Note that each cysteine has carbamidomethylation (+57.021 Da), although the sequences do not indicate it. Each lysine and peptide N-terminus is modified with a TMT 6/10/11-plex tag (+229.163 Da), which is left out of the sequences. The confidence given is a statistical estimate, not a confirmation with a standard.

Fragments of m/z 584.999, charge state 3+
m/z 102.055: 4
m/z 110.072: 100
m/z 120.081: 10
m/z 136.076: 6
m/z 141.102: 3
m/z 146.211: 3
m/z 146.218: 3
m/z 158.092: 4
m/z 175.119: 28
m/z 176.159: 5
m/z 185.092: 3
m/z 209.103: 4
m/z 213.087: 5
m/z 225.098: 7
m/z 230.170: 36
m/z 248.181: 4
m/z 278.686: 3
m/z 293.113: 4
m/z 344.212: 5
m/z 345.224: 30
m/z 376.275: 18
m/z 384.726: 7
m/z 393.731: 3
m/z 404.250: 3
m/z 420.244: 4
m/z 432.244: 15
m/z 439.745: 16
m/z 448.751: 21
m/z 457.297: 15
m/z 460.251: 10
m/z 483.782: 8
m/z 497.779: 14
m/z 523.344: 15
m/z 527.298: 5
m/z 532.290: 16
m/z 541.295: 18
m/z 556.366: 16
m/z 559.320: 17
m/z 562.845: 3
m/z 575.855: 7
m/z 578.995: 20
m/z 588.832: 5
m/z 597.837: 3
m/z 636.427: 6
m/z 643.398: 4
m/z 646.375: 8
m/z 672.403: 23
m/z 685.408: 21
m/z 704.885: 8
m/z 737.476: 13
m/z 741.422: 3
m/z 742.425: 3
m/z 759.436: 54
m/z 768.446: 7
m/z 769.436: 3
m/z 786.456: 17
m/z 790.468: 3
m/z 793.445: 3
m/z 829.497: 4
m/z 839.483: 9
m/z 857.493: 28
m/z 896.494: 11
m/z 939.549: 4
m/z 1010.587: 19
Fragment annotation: 175.119 y_1; 345.224 y_3; 460.251 y_4; 559.320 y_5; 672.403 y_6; 759.436 y_7; 896.494 y_8; 448.751 y_8(2+); 344.212 b_1; 457.297 b_2; 556.366 b_3; 685.408 b_4; 786.456 b_5; 857.493 b_6; 497.779 b_7(2+); 541.295 b_8(2+); 597.837 b_9(2+); 704.885 b_11(2+); 158.092 y_1-NH3; 741.422 y_7-H2O; 439.745 y_8-H2O(2+); 768.446 b_5-H2O; 769.436 b_5-NH3; 839.483 b_6-H2O; 532.290 b_8-H2O(2+); 588.832 b_9-H2O(2+); 829.497 a_6; 578.995 prec-H2O(3+); 209.103 int(AH); 225.098 int(HS); 102.055 immonium E; 110.072 immonium H; 230.170 tag ion
Plausible peptides:
- NLVETAHSLVDAVR - 99%
Mods: only the fixed ones | Calculated mass: 1751.9733 Da | Intensity explained: 74% | Neutral mass: 1751.975 Da

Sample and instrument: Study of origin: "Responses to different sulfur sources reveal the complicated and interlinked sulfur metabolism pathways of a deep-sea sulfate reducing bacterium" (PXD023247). organism=Oceanidesulfovibrio marinus. The sample: run type: fraction series; strain: CS1; material: cells. The protein sample was treated with trypsin for digestion. The spectra come from Q Exactive Plus, and fragmentation was by HCD.